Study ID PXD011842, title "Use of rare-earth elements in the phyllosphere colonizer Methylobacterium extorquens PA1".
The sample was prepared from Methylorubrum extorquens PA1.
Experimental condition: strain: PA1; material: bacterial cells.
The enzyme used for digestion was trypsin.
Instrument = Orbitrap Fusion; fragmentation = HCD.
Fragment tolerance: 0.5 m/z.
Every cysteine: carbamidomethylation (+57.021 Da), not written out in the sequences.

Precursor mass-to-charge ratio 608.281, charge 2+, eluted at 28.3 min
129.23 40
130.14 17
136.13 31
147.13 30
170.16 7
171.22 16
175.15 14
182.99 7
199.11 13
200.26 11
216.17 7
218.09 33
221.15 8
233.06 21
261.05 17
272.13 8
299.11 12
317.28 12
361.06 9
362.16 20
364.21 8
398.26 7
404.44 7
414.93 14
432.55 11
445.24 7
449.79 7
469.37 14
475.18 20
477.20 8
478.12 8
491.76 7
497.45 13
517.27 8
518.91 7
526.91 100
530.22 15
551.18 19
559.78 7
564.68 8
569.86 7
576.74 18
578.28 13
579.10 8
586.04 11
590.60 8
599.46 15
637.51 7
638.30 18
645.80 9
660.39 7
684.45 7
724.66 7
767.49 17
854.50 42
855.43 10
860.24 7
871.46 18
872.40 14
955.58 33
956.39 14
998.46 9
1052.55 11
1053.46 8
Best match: YPTSEYAADAK (99%)
Modified residues: none; Intensity explained: 51%; Bond coverage: 9 of 10; Protein: Outer membrane protein assembly factor BamD (bamD, A0A2N9AQJ1); Residues: 160-170; Organism: Methylorubrum extorquens; Residues the ladder does not order: A8-D9
Annotation: {"y1-H2O": 129.23, "y1": 147.13, "y2": 218.09, "a2": 233.06, "b2": 261.05, "b3": 362.16, "y4": 404.44, "y5": 475.18, "y9²⁺": 478.12, "y10²⁺": 526.91, "b5": 578.28, "p-H2O²⁺": 599.46, "y6": 638.30, "y7": 767.49, "y8": 854.50, "y8 isotope": 855.43, "y9": 955.58, "y9 isotope": 956.39, "b9": 998.46, "y10": 1052.55, "y10 isotope": 1053.46}